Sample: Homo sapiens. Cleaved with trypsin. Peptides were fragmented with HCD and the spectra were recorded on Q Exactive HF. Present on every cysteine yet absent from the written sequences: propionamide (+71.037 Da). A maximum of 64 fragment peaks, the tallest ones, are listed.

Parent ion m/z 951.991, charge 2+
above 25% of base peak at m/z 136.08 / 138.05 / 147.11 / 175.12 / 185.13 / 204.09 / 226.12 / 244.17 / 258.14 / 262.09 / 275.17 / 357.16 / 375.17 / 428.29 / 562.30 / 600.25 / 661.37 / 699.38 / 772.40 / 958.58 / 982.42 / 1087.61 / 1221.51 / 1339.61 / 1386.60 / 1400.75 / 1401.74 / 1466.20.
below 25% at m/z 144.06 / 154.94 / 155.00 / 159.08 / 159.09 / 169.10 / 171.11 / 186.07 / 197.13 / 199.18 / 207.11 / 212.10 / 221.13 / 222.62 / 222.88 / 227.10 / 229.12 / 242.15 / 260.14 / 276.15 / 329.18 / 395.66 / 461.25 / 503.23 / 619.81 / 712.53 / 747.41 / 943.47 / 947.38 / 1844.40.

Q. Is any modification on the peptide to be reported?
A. Nope.

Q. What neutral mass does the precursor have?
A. 1901.967 Da, calculated as (m/z − 1.00728) × 2.

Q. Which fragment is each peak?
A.
y1: 147.11
y2: 275.17
y3: 461.25
y4: 562.30
y5: 661.37
y8: 958.58
y9: 1087.61
y12: 1400.75
b2: 262.09
b3: 375.17
b4: 503.23
y2-NH3: 258.14
b3-H2O: 357.16
b5-NH3: 600.25
prec-NH3^2: 943.47
int(SLQ): 329.18
imm. W: 159.09

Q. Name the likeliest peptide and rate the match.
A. {"CSLQNAQEALIVTWQK": "high"}

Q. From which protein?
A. OX-2 membrane glycoprotein (CD200, P41217), residues 51 to 66.